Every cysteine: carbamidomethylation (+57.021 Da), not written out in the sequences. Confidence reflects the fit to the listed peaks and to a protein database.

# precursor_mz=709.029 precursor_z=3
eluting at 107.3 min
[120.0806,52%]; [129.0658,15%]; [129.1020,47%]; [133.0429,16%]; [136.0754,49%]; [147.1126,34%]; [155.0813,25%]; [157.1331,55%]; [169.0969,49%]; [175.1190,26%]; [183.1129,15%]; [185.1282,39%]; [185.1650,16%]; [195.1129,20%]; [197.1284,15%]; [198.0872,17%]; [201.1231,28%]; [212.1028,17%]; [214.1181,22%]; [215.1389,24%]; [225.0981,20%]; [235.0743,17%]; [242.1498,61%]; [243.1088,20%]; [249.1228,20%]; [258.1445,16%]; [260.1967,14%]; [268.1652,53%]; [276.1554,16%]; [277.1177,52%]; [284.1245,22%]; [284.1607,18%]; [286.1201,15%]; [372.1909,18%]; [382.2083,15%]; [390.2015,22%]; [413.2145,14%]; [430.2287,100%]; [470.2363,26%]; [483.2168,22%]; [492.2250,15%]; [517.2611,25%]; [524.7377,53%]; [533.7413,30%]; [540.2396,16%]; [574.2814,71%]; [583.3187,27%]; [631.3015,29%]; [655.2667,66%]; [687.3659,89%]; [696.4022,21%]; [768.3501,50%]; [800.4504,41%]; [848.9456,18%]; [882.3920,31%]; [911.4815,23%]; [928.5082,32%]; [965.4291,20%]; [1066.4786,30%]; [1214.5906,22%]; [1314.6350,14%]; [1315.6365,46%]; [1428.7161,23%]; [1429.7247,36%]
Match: HSSEVDINTTLQILGSPGEK
ID confidence: 99%
Mods: none; Backbone bonds with an ion: 14 of 19; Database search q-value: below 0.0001; Taxon: Homo sapiens; Order taken from the database: H1-S2, S3-V5, T10-L11, P17-G18
Annotation:
* 129.1020 = y1-H2O+
* 147.1126 = y1+
* 225.0981 = b2+
* 258.1445 = y2-H2O+
* 276.1554 = y2+
* 284.1245 = internal PGE
* 430.2287 = y4+
* 483.2168 = b9-H2O++
* 492.2250 = b9++
* 517.2611 = y5+
* 533.7413 = b10-H2O++
* 540.2396 = b5+
* 574.2814 = y6+
* 655.2667 = b6+
* 687.3659 = y7+
* 768.3501 = b7+
* 800.4504 = y8+
* 882.3920 = b8+
* 911.4815 = y9-NH3+
* 928.5082 = y9+
* 965.4291 = b9-H2O+
* 1066.4786 = b10-H2O+

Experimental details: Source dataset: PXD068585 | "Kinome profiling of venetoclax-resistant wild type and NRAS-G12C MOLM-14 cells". The sample was sourced from Homo sapiens. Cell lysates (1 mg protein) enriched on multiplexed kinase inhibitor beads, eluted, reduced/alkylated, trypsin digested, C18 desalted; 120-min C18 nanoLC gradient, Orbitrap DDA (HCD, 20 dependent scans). Conditions of this sample: strain: MOLM-14; material: cells; genotype: NRAS G12C; extract: multiplexed kinase inhibitor bead enrichment. Cleaved with trypsin. The measurements used Q Exactive HF as the mass spectrometer and HCD for fragmentation.